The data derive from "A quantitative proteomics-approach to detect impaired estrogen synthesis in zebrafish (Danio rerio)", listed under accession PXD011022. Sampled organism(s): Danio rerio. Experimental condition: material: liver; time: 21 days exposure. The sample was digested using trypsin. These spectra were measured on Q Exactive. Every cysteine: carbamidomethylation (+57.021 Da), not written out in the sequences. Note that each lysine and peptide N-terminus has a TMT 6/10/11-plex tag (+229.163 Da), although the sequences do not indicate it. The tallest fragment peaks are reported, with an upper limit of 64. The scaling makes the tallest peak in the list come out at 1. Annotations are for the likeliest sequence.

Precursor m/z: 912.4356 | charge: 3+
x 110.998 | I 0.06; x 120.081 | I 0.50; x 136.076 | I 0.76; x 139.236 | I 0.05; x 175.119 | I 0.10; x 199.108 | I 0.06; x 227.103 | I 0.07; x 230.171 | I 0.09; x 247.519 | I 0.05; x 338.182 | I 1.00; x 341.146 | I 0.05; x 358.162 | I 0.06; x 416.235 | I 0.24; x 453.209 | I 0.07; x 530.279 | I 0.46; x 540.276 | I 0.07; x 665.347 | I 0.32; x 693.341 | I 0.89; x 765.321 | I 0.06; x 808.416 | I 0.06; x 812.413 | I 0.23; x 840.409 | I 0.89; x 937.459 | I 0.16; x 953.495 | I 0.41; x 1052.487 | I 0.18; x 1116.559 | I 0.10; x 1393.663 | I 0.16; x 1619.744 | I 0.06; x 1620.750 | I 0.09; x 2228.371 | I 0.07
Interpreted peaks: 120.08 [F immonium], 136.08 [Y immonium], 175.12 [y1], 199.11 [int PE-CO], 227.10 [int PE], 230.17 [whole tag], 338.18 [y2], 341.15 [int PEN], 358.16 [int IDE], 416.24 [b2], 453.21 [y3], 530.28 [b3], 665.35 [a4], 693.34 [b4], 808.42 [y6], 812.41 [a5], 840.41 [b5], 937.46 [y7], 953.50 [b6], 1052.49 [y8], 1116.56 [b7], 1393.66 [y11], 1619.74 [y13], 1620.75 [y13 isotope]
Possible identities:
1. ADNYFIYPENNIDELLEDYR | very high
Calculated monoisotopic mass: 2734.2965 Da; Bond coverage: 13 of 19; From protein: All-trans-retinol 13,14-reductase (retsat, Q5BLE8); Residues: 400-419; Organism: Danio rerio; Order taken from the database: A1-D2, P8-E9, N10-I12, L15-E17